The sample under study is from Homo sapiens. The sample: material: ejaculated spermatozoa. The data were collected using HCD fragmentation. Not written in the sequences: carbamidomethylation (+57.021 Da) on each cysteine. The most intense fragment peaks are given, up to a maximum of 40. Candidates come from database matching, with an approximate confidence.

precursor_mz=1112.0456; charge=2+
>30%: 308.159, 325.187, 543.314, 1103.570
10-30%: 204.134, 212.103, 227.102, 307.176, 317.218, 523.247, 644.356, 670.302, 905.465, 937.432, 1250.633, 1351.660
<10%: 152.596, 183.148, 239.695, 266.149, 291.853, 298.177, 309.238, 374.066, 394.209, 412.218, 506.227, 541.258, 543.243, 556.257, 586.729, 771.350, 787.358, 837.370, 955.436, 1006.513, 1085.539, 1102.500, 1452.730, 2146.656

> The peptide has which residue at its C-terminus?
Lysine, written K.

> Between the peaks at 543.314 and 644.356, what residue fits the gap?
The spacing of 101.042 matches threonine (T), whose residue mass is 101.048.

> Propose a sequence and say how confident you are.
- NPISEETTTFPTGGFTPEIGK, 99%

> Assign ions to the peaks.
204.134 (y2); 317.218 (y3); 543.314 (y5); 644.356 (y6); 905.465 (y9); 1006.513 (y10); 1103.570 (y11); 1250.633 (y12); 1452.730 (y14); 212.103 (b2); 325.187 (b3); 412.218 (b4); 541.258 (b5); 670.302 (b6); 771.350 (b7); 307.176 (b3-H2O); 308.159 (b3-NH3); 394.209 (b4-H2O); 523.247 (b5-H2O); 955.436 (b9-H2O); 1102.500 (b10-H2O); 227.102 (PE internal); 298.177 (PIS internal); 556.257 (PISEE internal)